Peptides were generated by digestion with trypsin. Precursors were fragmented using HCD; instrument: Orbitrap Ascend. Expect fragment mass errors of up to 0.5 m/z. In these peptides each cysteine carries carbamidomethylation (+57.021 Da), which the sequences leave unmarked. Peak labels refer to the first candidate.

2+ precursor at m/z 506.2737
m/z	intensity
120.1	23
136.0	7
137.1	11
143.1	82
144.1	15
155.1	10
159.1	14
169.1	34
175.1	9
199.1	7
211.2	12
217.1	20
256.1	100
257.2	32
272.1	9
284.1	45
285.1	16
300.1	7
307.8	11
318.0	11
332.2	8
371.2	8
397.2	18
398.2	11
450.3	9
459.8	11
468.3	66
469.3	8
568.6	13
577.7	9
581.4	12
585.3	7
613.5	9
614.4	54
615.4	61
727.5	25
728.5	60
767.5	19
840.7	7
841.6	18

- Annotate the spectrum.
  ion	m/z
y2+	256.1
y4+	468.3
a2+	217.1
y6+	767.5
Imm-W	159.1
y5+	581.4
y1-H2O+	137.1
y1+	155.1
y4+ isotope	469.3
y3+	371.2

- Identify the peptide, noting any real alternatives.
  LMWIPDTK(+8)
Assignment confidence: 0.99

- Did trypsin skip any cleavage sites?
  None.

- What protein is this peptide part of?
  DDB1- and CUL4-associated factor 7 (DCAF7, P61962), residues 74 to 81.